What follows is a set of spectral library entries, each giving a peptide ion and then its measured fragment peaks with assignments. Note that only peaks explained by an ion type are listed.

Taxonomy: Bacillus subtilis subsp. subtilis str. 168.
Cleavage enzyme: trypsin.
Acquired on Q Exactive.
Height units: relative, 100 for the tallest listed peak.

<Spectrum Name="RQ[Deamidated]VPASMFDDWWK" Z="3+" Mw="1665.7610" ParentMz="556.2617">
<mz_array>104.053 120.081 129.103 141.103 159.092 169.097 241.641 333.193 378.132 385.220 417.141 519.273 553.308 612.345 622.334 634.300 640.344 749.324 771.391 896.394</mz_array>
<intensity_array>26 100 18 4 30 6 4 18 8 26 4 9 14 6 19 8 26 20 6 26</intensity_array>
<assignment>"imm M" "imm F" "y1-H2O+" "int(PA-CO)" "imm W" "int(PA)" "b4++" "y2+" "int(FDD)" "b3+" "int(DDW)" "y3+" "b5+" "a6+" "b6-H2O+" "y4+" "b6+" "y5+" "b7+" "y6+"</assignment>
</Spectrum>
How sure: secure

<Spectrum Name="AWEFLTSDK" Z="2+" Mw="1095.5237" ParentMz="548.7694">
<mz_array>102.056 120.081 129.102 130.086 147.113 159.091 215.140 230.129 249.124 258.124 262.138 277.119 316.131 349.171 387.165 390.201 417.198 432.210 450.220 491.249 563.305 710.371 821.401 839.415</mz_array>
<intensity_array>5 56 21 13 20 23 4 91 7 100 15 13 4 34 9 8 3 5 52 3 21 46 28 89</intensity_array>
<assignment>"imm E" "imm F" "y1-H2O+" "y1-NH3+" "y1+" "imm W" "int(LT)" "a2+" "int(EF-CO)" "b2+" "y2+" "int(EF)" "int(WE)" "y3+" "b3+" "int(EFL)" "int(LTSD)" "y4-H2O+" "y4+" "int(EFLT)" "y5+" "y6+" "y7-H2O+" "y7+"</assignment>
</Spectrum>
How sure: secure

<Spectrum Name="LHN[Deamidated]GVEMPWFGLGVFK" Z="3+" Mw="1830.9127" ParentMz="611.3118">
<mz_array>102.056 104.053 110.072 120.081 129.103 147.113 159.093 197.128 251.151 256.145 284.140 294.183 375.204 450.273 522.269 525.791 620.379 651.310 767.450 782.346 953.520 1050.585</mz_array>
<intensity_array>6 23 13 100 17 12 15 6 21 18 19 14 6 5 6 8 26 23 46 34 12 12</intensity_array>
<assignment>"imm E" "imm M" "imm H" "imm F" "y1-H2O+" "y1+" "imm W" "y3++" "b2+" "int(PW-CO)" "int(PW)" "y2+" "int(FGLG)" "y4+" "b5+" "y9++" "y6+" "b6+" "y7+" "b7+" "y8+" "y9+"</assignment>
</Spectrum>
How sure: probable